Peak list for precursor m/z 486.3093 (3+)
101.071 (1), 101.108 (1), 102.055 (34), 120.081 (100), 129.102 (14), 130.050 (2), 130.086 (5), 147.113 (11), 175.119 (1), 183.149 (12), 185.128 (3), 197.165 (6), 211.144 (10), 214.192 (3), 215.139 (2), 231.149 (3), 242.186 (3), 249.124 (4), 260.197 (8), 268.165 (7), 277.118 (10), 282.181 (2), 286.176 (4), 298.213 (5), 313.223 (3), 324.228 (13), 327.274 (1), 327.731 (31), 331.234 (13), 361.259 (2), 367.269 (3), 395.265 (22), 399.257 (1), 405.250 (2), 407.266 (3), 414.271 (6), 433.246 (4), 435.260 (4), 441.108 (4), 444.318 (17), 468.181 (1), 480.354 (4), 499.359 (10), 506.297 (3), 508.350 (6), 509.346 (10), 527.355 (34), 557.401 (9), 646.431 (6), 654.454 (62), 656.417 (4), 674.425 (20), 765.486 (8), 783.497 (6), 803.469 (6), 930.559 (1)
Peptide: KIATLFEPLLALK
Match probability: 0.99
PTMs: none | Chemical formula: C71H121N15O17 | Monoisotopic mass: 1455.9065 Da | Precursor mass error: -0.3 ppm | Explained intensity: 92% | Bonds covered: 11 of 12 | Measured neutral mass: 1455.906 Da
Assigned peaks:
a1+ 101.108
immonium E 102.055
immonium F 120.081
y1-H2O+ 129.102
y1-NH3+ 130.086
y1+ 147.113
internal-PL-CO 183.149
internal-IA 185.128
internal-PL 211.144
a2+ 214.192
internal-TL 215.139
b2+ 242.186
internal-FE-CO 249.124
y2+ 260.197
internal-IAT-H2O 268.165
internal-FE 277.118
internal-IAT 286.176
internal-LLA 298.213
b3+ 313.223
internal-PLL 324.228
y6++ 327.731
y3+ 331.234
internal-PLLA 395.265
internal-IATL 399.257
b4+ 414.271
internal-ATLF 433.246
y4+ 444.318
a5+ 499.359
internal-PLLAL 508.350
b5-H2O+ 509.346
b5+ 527.355
y5+ 557.401
a6+ 646.431
y6+ 654.454
b6-H2O+ 656.417
b6+ 674.425
y7-H2O+ 765.486
y7+ 783.497
b7+ 803.469
y8+ 930.559

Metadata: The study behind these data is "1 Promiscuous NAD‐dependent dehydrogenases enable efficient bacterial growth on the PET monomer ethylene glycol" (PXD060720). The sample originates from Paracoccus denitrificans SD1. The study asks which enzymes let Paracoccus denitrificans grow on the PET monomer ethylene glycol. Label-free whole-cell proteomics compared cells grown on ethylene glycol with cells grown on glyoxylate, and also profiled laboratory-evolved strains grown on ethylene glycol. Sample details: material: cells. The protease here was trypsin. Setup: Orbitrap Exploris 480, HCD.